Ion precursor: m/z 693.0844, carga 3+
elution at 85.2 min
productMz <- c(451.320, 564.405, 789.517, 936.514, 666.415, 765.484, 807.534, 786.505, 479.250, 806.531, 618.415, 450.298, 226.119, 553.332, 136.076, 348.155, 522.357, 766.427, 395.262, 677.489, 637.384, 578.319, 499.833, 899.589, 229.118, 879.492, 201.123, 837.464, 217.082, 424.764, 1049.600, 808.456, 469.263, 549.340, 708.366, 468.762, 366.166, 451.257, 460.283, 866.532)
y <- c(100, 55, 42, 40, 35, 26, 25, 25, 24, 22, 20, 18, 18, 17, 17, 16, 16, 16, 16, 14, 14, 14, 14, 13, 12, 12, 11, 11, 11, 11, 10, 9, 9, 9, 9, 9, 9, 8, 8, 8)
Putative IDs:
  [TMTpro]-SLLPAIVELAEDAK[TMTpro] - 99%
Modifications: a TMTpro tag on the N-terminus and a TMTpro tag on K14
Error: -0.7 ppm
Intensity explained: 28%
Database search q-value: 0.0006
Measured neutral mass: 2076.231 Da
Fragment ions: y(1) at 451.32, y(2) at 522.36, b(3) at 618.42, y(3) at 637.38, y(4) at 766.43, b(5) at 786.51, y(5) at 837.46, b(6) at 899.59

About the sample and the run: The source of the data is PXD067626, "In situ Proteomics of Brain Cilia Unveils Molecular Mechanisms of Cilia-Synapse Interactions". Taxon: Mus musculus. Conditions of this sample: extract: streptavidin-enriched biotinylated proteins; fraction: fraction 7. Digestion of the proteins employed trypsin. The method of fragmentation was HCD.